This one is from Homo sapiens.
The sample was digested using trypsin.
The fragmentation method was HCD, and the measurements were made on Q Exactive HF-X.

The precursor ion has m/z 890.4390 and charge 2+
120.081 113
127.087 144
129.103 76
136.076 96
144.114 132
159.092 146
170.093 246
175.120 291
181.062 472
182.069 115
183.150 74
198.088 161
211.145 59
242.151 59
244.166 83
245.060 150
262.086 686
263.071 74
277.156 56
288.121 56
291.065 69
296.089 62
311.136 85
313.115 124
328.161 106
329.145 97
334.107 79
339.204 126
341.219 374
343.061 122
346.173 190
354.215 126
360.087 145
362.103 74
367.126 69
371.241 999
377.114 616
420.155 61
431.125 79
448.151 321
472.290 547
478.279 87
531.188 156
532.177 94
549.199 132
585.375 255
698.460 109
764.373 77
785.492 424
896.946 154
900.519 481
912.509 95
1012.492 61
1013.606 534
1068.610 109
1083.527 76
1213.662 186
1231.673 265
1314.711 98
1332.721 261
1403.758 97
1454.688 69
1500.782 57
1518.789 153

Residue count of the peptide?
Its length is 15 residues.

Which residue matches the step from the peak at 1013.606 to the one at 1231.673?
A gap of 218.067 fits tryptophan (W) with dioxidation, residue mass 218.069.

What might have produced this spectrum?
- NM[Oxidation]DATW[Dioxidation]LDSLLTPVR, high, 90%

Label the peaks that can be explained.
159.092: immonium W, 175.120: y1, 198.088: b2-CH4SO, 245.060: b2-NH3, 262.086: b2, 263.071: internal M[Oxidation]D, 288.121: internal DAT, 313.115: b3-CH4SO, 334.107: internal M[Oxidation]DA, 354.215: y3-NH3, 360.087: b3-NH3, 371.241: y3, 377.114: b3, 420.155: a4, 431.125: b4-NH3, 448.151: b4, 472.290: y4, 531.188: b5-H2O, 532.177: b5-NH3, 549.199: b5, 585.375: y5, 698.460: y6, 785.492: y7, 900.519: y8, 1013.606: y9, 1213.662: y10-H2O, 1231.673: y10, 1314.711: y11-H2O, 1332.721: y11, 1403.758: y12, 1500.782: y13-H2O, 1518.789: y13